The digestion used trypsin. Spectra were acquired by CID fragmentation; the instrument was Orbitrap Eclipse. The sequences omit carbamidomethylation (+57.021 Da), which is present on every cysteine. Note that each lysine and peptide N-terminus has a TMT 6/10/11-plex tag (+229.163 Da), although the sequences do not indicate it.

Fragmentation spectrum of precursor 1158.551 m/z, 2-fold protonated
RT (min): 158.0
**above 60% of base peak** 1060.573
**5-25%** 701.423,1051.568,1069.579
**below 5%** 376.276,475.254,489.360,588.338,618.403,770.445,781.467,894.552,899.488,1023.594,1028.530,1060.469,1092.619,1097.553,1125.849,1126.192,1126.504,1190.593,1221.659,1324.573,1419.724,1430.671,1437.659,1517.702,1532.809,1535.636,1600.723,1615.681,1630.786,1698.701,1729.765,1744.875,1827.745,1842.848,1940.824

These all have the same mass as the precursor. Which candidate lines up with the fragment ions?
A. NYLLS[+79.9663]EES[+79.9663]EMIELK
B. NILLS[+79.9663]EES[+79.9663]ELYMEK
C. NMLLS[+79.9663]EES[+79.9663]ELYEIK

The answer is NMLLS[+79.9663]EES[+79.9663]ELYEIK, option C. Ion types: b and y; matched: 6 for A, 3 for B and 16 for C.

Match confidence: secure, 99%
Annotation:
ion	m/z
y1	376.276
b2	475.254
y2	489.360
b3	588.338
y3	618.403
b4	701.423
b5-98	770.445
y4	781.467
y5	894.552
b6-98	899.488
y6	1023.594
b7-98	1028.530
y7-98	1092.619
b7	1126.504
y7	1190.593
y8-98	1221.659
b9-98	1324.573
y9-18	1430.671
b10-98	1437.659
y10-98	1517.702
b10	1535.636
b11-98	1600.723
y10	1615.681
y11-98	1630.786
b11	1698.701
b12-98	1729.765
b12	1827.745
b13-98	1842.848
b13	1940.824